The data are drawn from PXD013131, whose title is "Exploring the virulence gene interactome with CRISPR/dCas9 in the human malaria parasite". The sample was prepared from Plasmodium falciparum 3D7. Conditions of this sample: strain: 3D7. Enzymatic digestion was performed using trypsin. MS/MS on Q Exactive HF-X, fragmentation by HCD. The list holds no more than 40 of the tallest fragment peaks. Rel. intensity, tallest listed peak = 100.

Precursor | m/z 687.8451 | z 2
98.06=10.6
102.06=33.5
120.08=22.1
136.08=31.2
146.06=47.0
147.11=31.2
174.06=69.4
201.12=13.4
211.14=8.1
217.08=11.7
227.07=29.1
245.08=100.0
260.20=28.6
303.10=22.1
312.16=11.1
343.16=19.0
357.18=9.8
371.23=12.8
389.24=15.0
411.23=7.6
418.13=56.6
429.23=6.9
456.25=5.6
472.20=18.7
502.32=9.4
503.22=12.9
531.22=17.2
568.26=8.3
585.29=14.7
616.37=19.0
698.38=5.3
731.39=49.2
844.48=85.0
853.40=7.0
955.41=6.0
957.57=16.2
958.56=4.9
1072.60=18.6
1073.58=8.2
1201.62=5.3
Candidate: [+42.0106]-MEDILDNIEIK
Confidence in the match: firm, 99%
Alternatives: -
Mods: acetylation on the N-terminus
Chemical formula: C59H99N13O22S
Monoisotopic mass: 1373.6748 Da
Mass error: +0.6 ppm
Intensity explained: 79%
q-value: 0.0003
Source protein: Kinetochore protein SPC25 (PF3D7_1345900, A0A5K1K999)
Peak assignments: 102.06: imm E, 146.06: a1, 147.11: y1, 174.06: b1, 217.08: internal ED-CO, 227.07: internal ED-H2O, 245.08: internal ED, 260.20: y2, 303.10: b2, 343.16: internal LDN, 357.18: internal NIE, 371.23: y3-H2O, 389.24: y3, 418.13: b3, 456.25: internal ILDN, 472.20: internal DNIE, 502.32: y4, 503.22: a4, 531.22: b4, 616.37: y5, 731.39: y6, 844.48: y7, 1072.60: y9